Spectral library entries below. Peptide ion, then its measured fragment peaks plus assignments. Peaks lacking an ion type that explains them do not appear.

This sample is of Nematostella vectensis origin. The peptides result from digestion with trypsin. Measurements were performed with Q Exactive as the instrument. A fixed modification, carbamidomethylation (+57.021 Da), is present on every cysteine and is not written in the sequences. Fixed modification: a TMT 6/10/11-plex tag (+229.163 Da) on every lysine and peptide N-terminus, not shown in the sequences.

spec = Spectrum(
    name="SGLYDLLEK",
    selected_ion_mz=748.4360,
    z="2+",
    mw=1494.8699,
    mz_values=np.array([136.074, 230.167, 289.203, 317.198, 346.223, 374.219, 376.271, 392.177, 459.307, 487.302, 505.312, 618.395, 622.368, 650.362, 731.477, 739.428, 765.388, 846.502, 850.476, 878.470, 963.562, 991.552, 1009.563, 1092.606, 1120.594, 1122.647, 1179.668]),
    intensity_values=np.array([5, 100, 8, 14, 2, 16, 45, 3, 17, 28, 28, 21, 6, 12, 41, 13, 80, 15, 3, 26, 3, 23, 18, 3, 20, 3, 10]),
    annotation=["imm. Y", "tag ion", "a1", "b1", "a2", "b2", "y1", "int LYD", "a3", "b3", "y2", "y3", "a4", "b4", "y4", "p-H2O^2", "b5", "y5", "a6", "b6", "a7", "b7", "y6", "a8", "b8", "y7", "y8"]
)
Confidence: 0.99

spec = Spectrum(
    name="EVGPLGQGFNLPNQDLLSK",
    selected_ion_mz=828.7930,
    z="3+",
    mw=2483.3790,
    mz_values=np.array([101.070, 102.054, 120.080, 184.106, 186.085, 212.100, 230.167, 243.106, 262.115, 319.136, 331.213, 340.158, 358.131, 359.208, 376.271, 432.219, 455.183, 458.275, 463.302, 515.296, 568.265, 576.385, 612.348, 689.467, 697.435, 725.430, 782.451, 804.492, 882.510, 910.504, 932.549, 949.518, 967.529, 1046.590, 1114.596, 1125.630, 1126.619, 1143.642, 1228.636, 1341.720]),
    intensity_values=np.array([14, 7, 58, 7, 21, 43, 62, 14, 10, 9, 7, 18, 7, 26, 46, 6, 33, 28, 100, 43, 10, 64, 32, 40, 23, 74, 34, 26, 7, 55, 11, 7, 79, 10, 11, 7, 9, 83, 35, 31]),
    annotation=["imm. Q", "imm. E", "imm. F", "int PN-CO", "int GQ", "int PN", "tag ion", "int NQ", "int FN", "int GFN", "a1", "int PNQ", "int NQD", "b1", "y1", "int GFNL", "int PNQD", "b2", "y2", "b3", "int PNQDL", "y3", "b4", "y4", "a5", "b5", "b6", "y5", "a7", "b7", "y6", "b8-H2O", "b8", "y7", "b9", "y8-H2O", "y8-NH3", "y8", "b10", "b11"]
)
Confidence: 0.99

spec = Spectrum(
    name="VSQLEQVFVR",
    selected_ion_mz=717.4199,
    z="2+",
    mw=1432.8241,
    mz_values=np.array([101.071, 102.055, 112.087, 120.080, 157.108, 158.092, 175.118, 216.097, 219.148, 230.169, 240.097, 243.133, 247.143, 257.160, 258.107, 274.186, 301.242, 329.237, 371.191, 404.228, 416.269, 421.254, 516.333, 520.322, 544.327, 629.415, 648.380, 657.410, 758.459, 777.422, 786.452, 886.516, 890.504, 914.510, 1013.579, 1018.564, 1105.596, 1160.646]),
    intensity_values=np.array([13, 13, 6, 58, 4, 8, 83, 5, 12, 100, 5, 4, 11, 13, 6, 7, 44, 43, 5, 12, 14, 9, 5, 5, 30, 5, 24, 27, 5, 10, 37, 6, 12, 60, 33, 10, 74, 16]),
    annotation=["imm. Q", "imm. E", "imm. R-NH3", "imm. F", "y1-H2O", "y1-NH3", "y1", "int SQ", "int VF-CO", "tag ion", "int EQ-H2O", "int LE", "int VF", "y2-NH3", "int EQ", "y2", "a1", "b1", "int QLE", "y3-NH3", "b2", "y3", "a3", "y4", "b3", "a4", "y5", "b4", "a5", "y6", "b5", "a6", "y7", "b6", "b7", "y8", "y9", "b8"]
)
Confidence: 0.99